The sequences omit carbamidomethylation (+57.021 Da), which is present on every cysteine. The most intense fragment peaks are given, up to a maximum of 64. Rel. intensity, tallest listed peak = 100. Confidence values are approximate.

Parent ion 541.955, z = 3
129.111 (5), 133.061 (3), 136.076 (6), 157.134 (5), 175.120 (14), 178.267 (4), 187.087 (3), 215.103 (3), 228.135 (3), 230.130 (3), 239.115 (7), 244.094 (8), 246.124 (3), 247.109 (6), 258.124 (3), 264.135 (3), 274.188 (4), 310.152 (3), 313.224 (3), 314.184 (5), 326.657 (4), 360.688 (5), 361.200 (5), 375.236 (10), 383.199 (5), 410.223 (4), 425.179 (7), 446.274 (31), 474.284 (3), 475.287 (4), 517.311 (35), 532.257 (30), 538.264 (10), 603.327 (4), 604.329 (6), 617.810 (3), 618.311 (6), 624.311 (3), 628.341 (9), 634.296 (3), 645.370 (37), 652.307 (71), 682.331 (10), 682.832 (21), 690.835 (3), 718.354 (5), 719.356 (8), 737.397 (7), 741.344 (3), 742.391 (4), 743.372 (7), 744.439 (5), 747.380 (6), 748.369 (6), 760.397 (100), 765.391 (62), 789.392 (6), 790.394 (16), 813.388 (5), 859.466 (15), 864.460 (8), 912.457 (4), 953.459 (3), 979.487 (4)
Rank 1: THADLNLVDQAATVR
Conf.: 99%
Formula: C68H114N22O24 | Theoretical neutral mass: 1622.8376 Da | Matched intensity: 71% | Bond coverage: 13 of 14 | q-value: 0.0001 | Species: Rhizobium etli | Observed mass: 1622.843 Da | Residues the ladder does not order: T1-H2
Fragment ions: [(760.397, "y7"), (652.307, "b6"), (765.391, "b7"), (645.370, "y6"), (517.311, "y5"), (446.274, "y4"), (859.466, "y8"), (175.120, "y1"), (538.264, "b5"), (375.236, "y3"), (628.341, "y6-NH3"), (244.094, "int(DQ)"), (864.460, "b8"), (239.115, "b2"), (737.397, "a7"), (743.372, "y7-NH3"), (425.179, "b4"), (748.369, "b7-NH3"), (747.380, "b7-H2O"), (383.199, "b7^2"), (314.184, "y6-H2O^2"), (742.391, "y7-H2O"), (274.188, "y2"), (979.487, "b9"), (326.657, "b6^2"), (215.103, "int(VD)"), (310.152, "b3"), (624.311, "a6"), (228.135, "int(LN)"), (634.296, "b6-H2O")]

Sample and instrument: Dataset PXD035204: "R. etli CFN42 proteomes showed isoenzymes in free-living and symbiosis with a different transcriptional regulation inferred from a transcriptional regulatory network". Taxonomy: Rhizobium etli CFN 42. Digestion protease: trypsin. The peptide ions were fragmented by HCD; the mass spectrometer was LTQ.